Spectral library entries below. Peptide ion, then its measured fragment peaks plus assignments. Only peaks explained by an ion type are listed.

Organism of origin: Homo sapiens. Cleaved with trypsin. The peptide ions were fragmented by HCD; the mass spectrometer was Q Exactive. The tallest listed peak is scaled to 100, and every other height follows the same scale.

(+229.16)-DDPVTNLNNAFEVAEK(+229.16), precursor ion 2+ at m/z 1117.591
> 120.081,1 immonium F
> 216.099,1 internal-TN
> 230.171,29 tag ion
> 277.119,1 internal-FE
> 298.177,2 internal-PVT
> 300.131,2 internal-NNA
> 345.198,19 b1
> 376.277,21 y1
> 412.220,1 internal-PVTN
> 442.216,4 b2-H2O
> 460.225,100 b2
> 505.320,13 y2
> 557.279,8 b3
> 576.357,22 y3
> 628.352,10 a4
> 638.338,1 b4-H2O
> 656.347,14 b4
> 675.426,14 y4
> 757.395,4 b5
> 786.459,3 y5-H2O
> 804.469,8 y5
> 843.443,3 a6
> 853.429,2 b6-H2O
> 871.440,11 b6
> 951.538,8 y6
> 956.529,2 a7
> 984.523,7 b7
> 1022.575,6 y7
> 1081.541,1 b8-NH3
> 1098.568,4 b8
> 1109.078,5 precursor-NH3 2+
> 1136.615,6 y8
> 1212.607,5 b9
> 1233.630,2 y9-NH3
> 1250.662,6 y9
> 1266.621,2 b10-NH3
> 1283.647,4 b10
> 1363.748,3 y10
> 1430.716,2 b11
> 1477.790,2 y11
> 1542.735,2 b12-NH3
> 1559.758,5 b12
> 1578.834,3 y12
> 1658.821,2 b13
> 1757.925,2 y14-NH3
> 1774.953,7 y14
How sure: 99%

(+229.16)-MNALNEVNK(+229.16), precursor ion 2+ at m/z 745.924
> 158.092,2 internal-NA-CO
> 186.088,2 internal-NA
> 230.170,100 tag ion
> 299.171,1 internal-NAL
> 333.216,11 a1
> 361.210,15 b1
> 376.276,27 y1
> 447.259,3 a2
> 475.253,19 b2
> 490.319,19 y2
> 518.296,10 a3
> 546.291,32 b3
> 589.386,15 y3
> 631.378,6 a4
> 659.374,14 b4
> 718.427,9 y4
> 737.410,9 precursor-NH3 2+
> 773.420,14 b5
> 832.471,15 y5
> 902.462,21 b6
> 945.554,7 y6
> 1001.526,8 b7
> 1016.591,3 y7
> 1115.569,3 b8
> 1116.567,3 b8 isotope
> 1130.634,8 y8
How sure: 99%

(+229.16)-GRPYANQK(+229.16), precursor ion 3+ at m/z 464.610
> 136.076,17 immonium Y
> 230.170,100 tag ion
> 262.163,16 b3-NH3 2+
> 287.192,9 b1
> 376.276,51 y1
> 426.266,83 b2-NH3
> 443.293,4 b2
> 444.747,15 b6 2+
> 487.306,14 y2-NH3
> 504.334,25 y2
> 523.319,4 b3-NH3
> 601.354,14 y3-NH3
> 672.387,8 y4-NH3
> 686.383,31 b4-NH3
> 689.416,14 y4
> 757.421,12 b5-NH3
> 852.482,4 y5
> 871.461,7 b6-NH3
> 888.489,8 b6
> 949.529,11 y6
How sure: 99%

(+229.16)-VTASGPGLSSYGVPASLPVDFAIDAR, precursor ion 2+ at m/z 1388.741
> 158.093,6 y1-NH3
> 175.119,17 y1
> 229.130,5 y2-NH3
> 230.171,49 tag ion
> 246.157,100 y2
> 256.130,4 internal-PAS
> 268.166,2 internal-PGL
> 301.244,28 a1
> 312.156,9 internal-PVD
> 329.239,30 b1
> 344.158,4 y3-NH3
> 361.183,7 y3
> 402.293,3 a2
> 412.276,4 b2-H2O
> 430.287,34 b2
> 459.225,3 internal-PVDF
> 473.330,9 a3
> 483.313,4 b3-H2O
> 501.325,26 b3
> 530.263,7 internal-PVDFA
> 545.306,6 y5
> 560.363,8 a4
> 570.345,4 b4-H2O
> 588.357,31 b4
> 617.383,3 a5
> 627.365,6 b5-H2O
> 645.379,27 b5
> 692.374,61 y6
> 799.451,16 b7
> 807.403,7 y7
> 884.541,13 a8
> 912.539,16 b8
> 999.569,10 b9
> 1003.523,21 y9
> 1086.599,4 b10
> 1116.611,4 y10
> 1203.648,4 y11
> 1221.665,4 a11
> 1249.665,6 b11
> 1288.668,4 b12-H2O
> 1306.686,18 b12
> 1371.729,38 y13
> 1377.761,9 a13
> 1380.241,4 precursor-NH3 2+
> 1405.754,20 b13
> 1527.830,8 y15
> 1528.822,9 y15 isotope
> 1690.886,4 y16
> 1777.916,5 y17
> 1864.941,7 y18
> 2189.110,3 y22
How sure: 99%